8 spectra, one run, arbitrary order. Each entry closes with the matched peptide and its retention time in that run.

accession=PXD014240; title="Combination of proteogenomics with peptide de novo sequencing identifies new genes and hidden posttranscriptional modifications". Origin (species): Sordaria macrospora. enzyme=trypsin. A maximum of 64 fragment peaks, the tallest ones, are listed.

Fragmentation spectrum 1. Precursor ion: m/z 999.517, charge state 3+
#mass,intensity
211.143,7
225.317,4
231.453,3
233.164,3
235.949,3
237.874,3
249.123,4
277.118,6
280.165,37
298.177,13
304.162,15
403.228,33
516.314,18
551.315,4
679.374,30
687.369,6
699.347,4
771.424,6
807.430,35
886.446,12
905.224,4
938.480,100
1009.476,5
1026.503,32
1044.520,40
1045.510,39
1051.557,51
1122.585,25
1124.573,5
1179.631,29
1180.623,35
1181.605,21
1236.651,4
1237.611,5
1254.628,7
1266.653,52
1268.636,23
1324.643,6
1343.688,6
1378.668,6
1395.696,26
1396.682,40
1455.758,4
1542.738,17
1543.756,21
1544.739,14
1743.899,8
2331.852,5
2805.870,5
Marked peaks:
304.16 → y2 +ER
403.23 → y3 +V
516.31 → y4 +L
679.37 → y5 +Y
807.43 → y6 +Q
938.48 → y7 +M
1051.56 → y8 +I
1122.59 → y9 +A
1179.63 → y10 +G
1266.65 → y11 +S
1395.70 → y12 +E
1542.74 → y13 +F
771.42 → b7
886.45 → b8 +D
1044.52 → b10 +GT
1378.67 → y12-NH3
1026.50 → b10-H2O
1236.65 → b12-H2O
1237.61 → b12-NH3
1324.64 → b13-NH3
211.14 → int. PI
249.12 → int. FE-CO
277.12 → int. FE
280.17 → int. PIS-H2O
298.18 → int. PIS
687.37 → int. PISLFE
ID: ALTDKLEDGTPISLFESGAIMQYLVER [99%]
RT: 108.9 min

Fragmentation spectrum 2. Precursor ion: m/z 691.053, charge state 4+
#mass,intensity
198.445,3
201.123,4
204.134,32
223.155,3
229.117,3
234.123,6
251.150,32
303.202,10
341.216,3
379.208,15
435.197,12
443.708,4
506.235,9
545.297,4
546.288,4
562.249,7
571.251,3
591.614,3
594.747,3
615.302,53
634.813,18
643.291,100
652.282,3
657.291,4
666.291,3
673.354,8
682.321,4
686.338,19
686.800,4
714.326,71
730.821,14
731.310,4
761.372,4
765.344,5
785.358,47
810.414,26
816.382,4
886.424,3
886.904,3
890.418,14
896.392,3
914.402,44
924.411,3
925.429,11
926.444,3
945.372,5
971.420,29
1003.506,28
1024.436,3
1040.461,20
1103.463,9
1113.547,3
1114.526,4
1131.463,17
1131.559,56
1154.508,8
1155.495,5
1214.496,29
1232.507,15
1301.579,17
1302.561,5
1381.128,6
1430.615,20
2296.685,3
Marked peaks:
204.13 → y2 +GK
303.20 → y3 +V
545.30 → y5 +NQ
673.35 → y6 +Q
810.41 → y7 +H
925.43 → y8 +N[Deamidated]
1040.46 → y9 +D
1154.51 → y10 +N
1301.58 → y11 +F
1430.62 → y12 +E
765.34 → y13²⁺ +V
924.41 → y16²⁺ +GC[Carbamidomethyl]T
1024.44 → y18²⁺ +AE
435.20 → b3 +YRD
506.24 → b4 +A
643.29 → b5 +H
714.33 → b6 +A
785.36 → b7 +A
914.40 → b8 +E
971.42 → b9 +G
1131.46 → b10 +C[Carbamidomethyl]
1232.51 → b11 +T
666.29 → b12²⁺ +V
730.82 → b13²⁺ +E
886.90 → y15-H2O²⁺
1155.50 → y21-NH3²⁺
896.39 → b8-H2O
1214.50 → b11-H2O
657.29 → b12-H2O²⁺
686.34 → a6
1103.46 → a10
686.80 → precursor-NH3⁴⁺
201.12 → int. TV
229.12 → int. VE
ID: YRDAHAAEGC[Carbamidomethyl]TVEFNDN[Deamidated]HQNQVGK [95%]
RT: 18.0 min

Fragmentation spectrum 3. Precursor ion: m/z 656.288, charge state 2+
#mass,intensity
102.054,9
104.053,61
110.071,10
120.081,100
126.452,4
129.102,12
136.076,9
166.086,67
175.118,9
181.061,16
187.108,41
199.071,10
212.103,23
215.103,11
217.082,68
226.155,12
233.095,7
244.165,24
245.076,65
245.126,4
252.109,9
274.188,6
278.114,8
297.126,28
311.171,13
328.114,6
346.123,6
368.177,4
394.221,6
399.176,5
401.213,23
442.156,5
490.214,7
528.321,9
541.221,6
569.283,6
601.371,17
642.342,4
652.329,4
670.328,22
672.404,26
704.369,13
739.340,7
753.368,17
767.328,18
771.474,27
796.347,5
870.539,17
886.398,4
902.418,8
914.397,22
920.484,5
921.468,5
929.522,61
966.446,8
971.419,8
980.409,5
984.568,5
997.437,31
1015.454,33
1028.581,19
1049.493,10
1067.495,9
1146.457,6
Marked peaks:
166.09 → y1 +F
297.13 → y2 +M
796.35 → y6
966.45 → y8 +GL
1067.50 → y9 +T
245.08 → b2 +DE
346.12 → b3 +T
767.33 → b7
914.40 → b8 +F
1015.45 → b9 +T
1049.49 → y9-H2O
328.11 → b3-H2O
997.44 → b9-H2O
217.08 → a2
739.34 → a7
886.40 → a8
233.10 → int. TM
252.11 → int. NH
399.18 → int. NHF
102.05 → imm. E
104.05 → imm. M
110.07 → imm. H
120.08 → imm. F
ID: DETGLNHFTMF [99%]
RT: 71.8 min

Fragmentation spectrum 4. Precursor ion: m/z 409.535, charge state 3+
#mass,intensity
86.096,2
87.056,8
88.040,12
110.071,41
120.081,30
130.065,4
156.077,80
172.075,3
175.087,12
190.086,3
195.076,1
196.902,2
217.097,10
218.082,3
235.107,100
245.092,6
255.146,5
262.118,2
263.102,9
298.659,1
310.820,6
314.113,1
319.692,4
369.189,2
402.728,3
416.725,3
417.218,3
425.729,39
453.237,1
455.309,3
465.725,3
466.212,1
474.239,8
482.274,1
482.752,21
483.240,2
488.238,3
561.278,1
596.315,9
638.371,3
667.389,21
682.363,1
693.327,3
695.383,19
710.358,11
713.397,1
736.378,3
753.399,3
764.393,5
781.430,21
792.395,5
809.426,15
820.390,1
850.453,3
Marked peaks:
156.08 → y1 +H
255.15 → y2 +V
369.19 → y3 +N
482.27 → y4 +L
638.37 → y5 +R
319.69 → y5²⁺
753.40 → y6 +D
850.45 → y7 +P
425.73 → y7²⁺
482.75 → y8²⁺ +N
263.10 → b2 +DF
736.38 → y6-NH3
416.73 → y7-H2O²⁺
417.22 → y7-NH3²⁺
474.24 → y8-NH3²⁺
245.09 → b2-H2O
88.04 → a1
235.11 → a2
262.12 → int. FN
596.32 → int. PDRLN
695.38 → int. PDRLNV
86.10 → imm. L/I
87.06 → imm. N
110.07 → imm. H
120.08 → imm. F
ID: DFNPDRLNVH [99%]
RT: 34.2 min

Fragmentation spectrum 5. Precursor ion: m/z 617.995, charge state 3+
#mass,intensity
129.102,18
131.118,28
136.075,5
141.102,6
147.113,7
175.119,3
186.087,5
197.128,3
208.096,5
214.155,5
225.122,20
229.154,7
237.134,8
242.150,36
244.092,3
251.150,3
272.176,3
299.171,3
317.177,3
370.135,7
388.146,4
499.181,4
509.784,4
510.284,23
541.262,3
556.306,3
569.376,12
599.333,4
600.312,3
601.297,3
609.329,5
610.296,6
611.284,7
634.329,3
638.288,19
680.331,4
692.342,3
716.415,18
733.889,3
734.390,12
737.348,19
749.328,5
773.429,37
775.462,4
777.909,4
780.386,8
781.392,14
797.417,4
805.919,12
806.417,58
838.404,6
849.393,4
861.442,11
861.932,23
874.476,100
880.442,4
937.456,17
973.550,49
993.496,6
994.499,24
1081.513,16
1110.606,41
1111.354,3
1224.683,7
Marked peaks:
229.15 → y2 +PL
716.42 → y6
773.43 → y7 +G
874.48 → y8 +T
973.55 → y9 +V
1110.61 → y10 +H
733.89 → y14²⁺
805.92 → y16²⁺ +GS
242.15 → b2 +IQ
299.17 → b3 +G
225.12 → b2-NH3
611.28 → b7-H2O
214.16 → a2
186.09 → int. QG
237.13 → int. HV
244.09 → int. GGE
251.15 → int. IH
136.08 → imm. Y
ID: IQGSGGEIHVTGPAYRPL [99%]
RT: 41.0 min

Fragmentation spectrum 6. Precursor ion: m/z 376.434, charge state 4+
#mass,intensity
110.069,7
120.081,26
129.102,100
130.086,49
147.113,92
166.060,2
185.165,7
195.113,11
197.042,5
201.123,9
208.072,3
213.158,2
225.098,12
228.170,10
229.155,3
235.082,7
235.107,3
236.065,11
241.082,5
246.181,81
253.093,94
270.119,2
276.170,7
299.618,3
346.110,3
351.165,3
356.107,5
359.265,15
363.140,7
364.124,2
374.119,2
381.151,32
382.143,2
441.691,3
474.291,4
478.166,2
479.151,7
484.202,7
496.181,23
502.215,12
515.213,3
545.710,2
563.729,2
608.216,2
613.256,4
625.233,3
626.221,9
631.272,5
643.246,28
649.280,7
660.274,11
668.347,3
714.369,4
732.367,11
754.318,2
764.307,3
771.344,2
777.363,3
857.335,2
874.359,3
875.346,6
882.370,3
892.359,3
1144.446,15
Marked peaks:
147.11 → y1 +K
246.18 → y2 +V
359.27 → y3 +I
474.29 → y4 +D
253.09 → b2 +DH
381.15 → b3 +Q
496.18 → b4 +N[Deamidated]
643.25 → b5 +F
771.34 → b6 +K
515.21 → b8²⁺ +EE
1144.45 → b9 +D
129.10 → y1-H2O
130.09 → y1-NH3
228.17 → y2-H2O
229.16 → y2-NH3
714.37 → y6-H2O
235.08 → b2-H2O
363.14 → b3-H2O
364.12 → b3-NH3
478.17 → b4-H2O
479.15 → b4-NH3
625.23 → b5-H2O
626.22 → b5-NH3
754.32 → b6-NH3
882.37 → b7-H2O
441.69 → b7-H2O²⁺
563.73 → b9-H2O²⁺
225.10 → a2
185.17 → int. IV-CO
213.16 → int. IV
276.17 → int. FK
356.11 → int. EED-H2O
374.12 → int. EED
502.22 → int. KEED
110.07 → imm. H
120.08 → imm. F
ID: DHQN[Deamidated]FKEEDIVK [98%]
RT: 22.3 min

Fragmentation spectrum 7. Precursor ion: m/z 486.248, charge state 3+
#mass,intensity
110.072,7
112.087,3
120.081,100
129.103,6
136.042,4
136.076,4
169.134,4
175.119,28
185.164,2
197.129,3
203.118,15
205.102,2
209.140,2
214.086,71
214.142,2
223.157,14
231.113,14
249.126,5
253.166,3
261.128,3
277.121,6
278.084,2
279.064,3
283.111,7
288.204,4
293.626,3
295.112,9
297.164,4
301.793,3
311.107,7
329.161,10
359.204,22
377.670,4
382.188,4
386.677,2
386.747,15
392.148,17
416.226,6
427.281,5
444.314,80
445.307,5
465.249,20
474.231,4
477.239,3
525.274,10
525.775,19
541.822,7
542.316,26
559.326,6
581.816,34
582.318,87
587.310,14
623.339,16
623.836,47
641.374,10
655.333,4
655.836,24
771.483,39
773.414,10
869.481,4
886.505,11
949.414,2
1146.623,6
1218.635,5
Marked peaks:
175.12 → y1 +R
559.33 → y4 +DLR
771.48 → y6 +IV
886.51 → y7 +D
525.27 → y8²⁺ +M[Dioxidation]
581.82 → y9²⁺ +L
655.33 → y10²⁺ +M[Oxidation]
295.11 → b2 +FM[Oxidation]
427.28 → y3-NH3
214.14 → y3-NH3²⁺
641.37 → y5-NH3
869.48 → y7-NH3
231.11 → b2-CH4SO
392.15 → int. LM[Dioxidation]D
112.09 → imm. R-NH3
120.08 → imm. F
ID: FM[Oxidation]LM[Dioxidation]DIVDLRR [90%]
RT: 61.4 min

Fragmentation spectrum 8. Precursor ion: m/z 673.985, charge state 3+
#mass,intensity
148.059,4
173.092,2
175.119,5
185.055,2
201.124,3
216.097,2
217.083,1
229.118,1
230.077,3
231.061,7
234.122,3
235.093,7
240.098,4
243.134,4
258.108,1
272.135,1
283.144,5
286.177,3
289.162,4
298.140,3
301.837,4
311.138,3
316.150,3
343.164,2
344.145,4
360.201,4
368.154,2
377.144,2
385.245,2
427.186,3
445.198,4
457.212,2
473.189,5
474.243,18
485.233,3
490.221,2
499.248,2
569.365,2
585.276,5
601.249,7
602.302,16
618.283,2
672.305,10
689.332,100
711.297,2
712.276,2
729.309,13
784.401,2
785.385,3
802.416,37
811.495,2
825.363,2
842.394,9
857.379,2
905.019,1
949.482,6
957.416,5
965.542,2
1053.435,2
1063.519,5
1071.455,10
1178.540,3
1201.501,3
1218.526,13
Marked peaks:
175.12 → y1 +R
289.16 → y2 +N
360.20 → y3 +A
474.24 → y4 +N
602.30 → y5 +Q
689.33 → y6 +S
802.42 → y7 +L
949.48 → y8 +F
1063.52 → y9 +N
1178.54 → y10 +D
231.06 → b2 +N[Deamidated]D
344.15 → b3 +I
473.19 → b4 +E
601.25 → b5 +Q
729.31 → b6 +Q
842.39 → b7 +L
957.42 → b8 +D
1071.46 → b9 +N
1218.53 → b10 +F
272.14 → y2-NH3
457.21 → y4-NH3
585.28 → y5-NH3
672.31 → y6-NH3
784.40 → y7-H2O
785.39 → y7-NH3
711.30 → b6-H2O
712.28 → b6-NH3
825.36 → b7-NH3
1053.44 → b9-H2O
1201.50 → b10-NH3
316.15 → a3
201.12 → int. LS
216.10 → int. SQ
229.12 → int. DI
230.08 → int. DN
240.10 → int. EQ-H2O
243.13 → int. IE
258.11 → int. EQ
343.16 → int. LDN
377.14 → int. DNF
485.23 → int. QQLD
499.25 → int. IEQQ
ID: N[Deamidated]DIEQQLDNFLSQNANR [98%]
RT: 94.4 min